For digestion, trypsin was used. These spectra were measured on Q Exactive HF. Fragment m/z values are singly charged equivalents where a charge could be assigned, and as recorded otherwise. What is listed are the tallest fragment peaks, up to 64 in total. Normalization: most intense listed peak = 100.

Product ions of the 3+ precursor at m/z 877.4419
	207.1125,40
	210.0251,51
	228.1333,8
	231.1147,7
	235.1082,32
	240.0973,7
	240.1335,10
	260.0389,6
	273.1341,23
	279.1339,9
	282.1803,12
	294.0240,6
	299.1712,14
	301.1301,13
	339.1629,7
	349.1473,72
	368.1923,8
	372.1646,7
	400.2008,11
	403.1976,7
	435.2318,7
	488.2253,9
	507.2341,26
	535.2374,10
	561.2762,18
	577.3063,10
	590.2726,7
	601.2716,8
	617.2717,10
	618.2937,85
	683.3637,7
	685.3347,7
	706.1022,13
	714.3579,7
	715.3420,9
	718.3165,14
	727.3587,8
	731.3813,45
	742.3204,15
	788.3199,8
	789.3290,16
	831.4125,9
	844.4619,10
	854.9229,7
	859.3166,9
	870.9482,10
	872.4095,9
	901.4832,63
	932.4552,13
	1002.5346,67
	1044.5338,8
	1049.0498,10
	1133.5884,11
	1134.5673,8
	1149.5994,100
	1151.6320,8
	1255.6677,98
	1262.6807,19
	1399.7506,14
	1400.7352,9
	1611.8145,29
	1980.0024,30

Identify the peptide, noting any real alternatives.
1) YANWVQEKPDHLFTGLIGGTNNR	99%

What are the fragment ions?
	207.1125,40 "a2"
	210.0251,51 "?"
	228.1333,8 "int. VQ"
	231.1147,7 "?"
	235.1082,32 "b2"
	240.0973,7 "?"
	240.1335,10 "?"
	260.0389,6 "?"
	273.1341,23 "int. NW-CO"
	279.1339,9 "?"
	282.1803,12 "?"
	294.0240,6 "?"
	299.1712,14 "?"
	301.1301,13 "int. NW"
	339.1629,7 "?"
	349.1473,72 "b3"
	368.1923,8 "?"
	372.1646,7 "int. ANW"
	400.2008,11 "?"
	403.1976,7 "y3"
	435.2318,7 "?"
	488.2253,9 "?"
	507.2341,26 "a4"
	535.2374,10 "b4"
	561.2762,18 "y5"
	577.3063,10 "?"
	590.2726,7 "?"
	601.2716,8 "y6-NH3"
	617.2717,10 "b5-NH3"
	618.2937,85 "y6"
	683.3637,7 "?"
	685.3347,7 "?"
	706.1022,13 "?"
	714.3579,7 "y7-NH3"
	715.3420,9 "?"
	718.3165,14 "?"
	727.3587,8 "?"
	731.3813,45 "y7"
	742.3204,15 "?"
	788.3199,8 "?"
	789.3290,16 "?"
	831.4125,9 "?"
	844.4619,10 "y8"
	854.9229,7 "?"
	859.3166,9 "?"
	870.9482,10 "?"
	872.4095,9 "?"
	901.4832,63 "y9"
	932.4552,13 "?"
	1002.5346,67 "y10"
	1044.5338,8 "?"
	1049.0498,10 "?"
	1133.5884,11 "?"
	1134.5673,8 "?"
	1149.5994,100 "y11"
	1151.6320,8 "?"
	1255.6677,98 "?"
	1262.6807,19 "y12"
	1399.7506,14 "y13"
	1400.7352,9 "?"
	1611.8145,29 "y15"
	1980.0024,30 "y18-NH3"

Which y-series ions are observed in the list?
y3, y5, y6, y7, y8, y9, y10, y11, y12, y13 and y15.